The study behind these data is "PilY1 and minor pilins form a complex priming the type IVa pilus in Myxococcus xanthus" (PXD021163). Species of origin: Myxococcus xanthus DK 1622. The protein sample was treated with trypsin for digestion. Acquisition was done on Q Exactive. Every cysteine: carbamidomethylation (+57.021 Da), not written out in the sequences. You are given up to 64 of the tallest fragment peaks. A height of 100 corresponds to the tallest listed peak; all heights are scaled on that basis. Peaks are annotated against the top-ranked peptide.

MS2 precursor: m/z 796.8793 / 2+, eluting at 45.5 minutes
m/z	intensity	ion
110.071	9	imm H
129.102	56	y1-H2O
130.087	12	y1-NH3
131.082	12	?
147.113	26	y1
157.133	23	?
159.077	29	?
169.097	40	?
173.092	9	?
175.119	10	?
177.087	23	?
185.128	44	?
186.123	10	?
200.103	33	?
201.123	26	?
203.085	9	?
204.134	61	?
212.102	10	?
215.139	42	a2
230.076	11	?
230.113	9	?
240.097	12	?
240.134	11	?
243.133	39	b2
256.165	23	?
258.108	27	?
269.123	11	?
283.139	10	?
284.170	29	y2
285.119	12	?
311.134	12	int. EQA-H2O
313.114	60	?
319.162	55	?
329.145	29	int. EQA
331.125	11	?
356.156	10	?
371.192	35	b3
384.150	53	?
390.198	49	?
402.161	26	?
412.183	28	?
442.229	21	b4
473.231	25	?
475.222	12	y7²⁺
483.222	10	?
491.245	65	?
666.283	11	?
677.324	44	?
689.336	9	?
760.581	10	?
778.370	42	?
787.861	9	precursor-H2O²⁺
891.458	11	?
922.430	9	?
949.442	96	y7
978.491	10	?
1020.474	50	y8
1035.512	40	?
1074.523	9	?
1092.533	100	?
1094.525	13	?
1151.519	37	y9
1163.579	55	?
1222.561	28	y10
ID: LEQAMAPYFEEHK
Est. probability: 0.90
Other candidates: none
Chemical formula: C72H105N17O22S
Calculated mass: 1591.7341 Da
Precursor error: +6.3 ppm
Matched intensity: 31%
Cleavages seen: 7 of 12
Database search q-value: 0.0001
Protein match: DEAD/DEAH box helicase (MXAN_4573, Q1D3N2)
Protein positions: 772-784
Organism: Myxococcus xanthus
Neutral mass: 1591.744 Da